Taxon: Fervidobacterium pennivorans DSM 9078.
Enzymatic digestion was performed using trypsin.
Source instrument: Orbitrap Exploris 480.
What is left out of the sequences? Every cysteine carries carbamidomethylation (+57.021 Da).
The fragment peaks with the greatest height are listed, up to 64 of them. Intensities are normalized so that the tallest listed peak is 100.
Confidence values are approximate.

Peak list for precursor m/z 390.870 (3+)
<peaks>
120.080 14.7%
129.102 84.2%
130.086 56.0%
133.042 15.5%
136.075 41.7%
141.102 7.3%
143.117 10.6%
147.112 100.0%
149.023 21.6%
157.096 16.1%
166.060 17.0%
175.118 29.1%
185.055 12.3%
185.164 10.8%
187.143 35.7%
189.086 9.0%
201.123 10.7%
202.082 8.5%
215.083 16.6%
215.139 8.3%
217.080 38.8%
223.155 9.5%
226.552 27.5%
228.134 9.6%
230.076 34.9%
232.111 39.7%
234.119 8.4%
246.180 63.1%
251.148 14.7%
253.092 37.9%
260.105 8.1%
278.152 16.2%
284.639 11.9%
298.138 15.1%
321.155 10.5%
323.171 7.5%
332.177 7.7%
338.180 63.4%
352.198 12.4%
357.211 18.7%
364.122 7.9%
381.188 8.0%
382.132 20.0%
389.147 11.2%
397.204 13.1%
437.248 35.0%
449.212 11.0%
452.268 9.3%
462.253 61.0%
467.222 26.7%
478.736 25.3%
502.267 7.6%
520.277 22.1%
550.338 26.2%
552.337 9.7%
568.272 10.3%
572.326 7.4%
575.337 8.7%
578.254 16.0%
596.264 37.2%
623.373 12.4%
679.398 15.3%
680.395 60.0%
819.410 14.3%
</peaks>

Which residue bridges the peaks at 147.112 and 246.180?
Peak-to-peak difference 99.068; matches valine (V), residue mass 99.068.

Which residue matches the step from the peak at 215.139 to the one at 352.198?
Here the gap is 137.059, a match for histidine (H) with its residue mass of 137.059.

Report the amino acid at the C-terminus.
Lysine (K).

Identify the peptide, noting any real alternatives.
TIHDELSEVK (0.99)

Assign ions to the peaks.
129.102 y1-18; 130.086 y1-17; 147.112 y1; 187.143 a2; 215.139 b2; 234.119 b4^2; 246.180 y2; 352.198 b3; 357.211 y3-18; 364.122 internal-HDE-18; 382.132 internal-HDE; 449.212 b4-18; 462.253 y4; 467.222 b4; 478.736 y8^2; 568.272 a5; 575.337 y5; 578.254 b5-18; 596.264 b5; 819.410 y7

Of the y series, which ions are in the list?
y1, y2, y4, y5, y7 and y8.

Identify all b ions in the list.
b2, b3, b4 and b5.

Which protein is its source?
S-layer protein (Ferpe_0956, H9UC23), residues 864 to 873.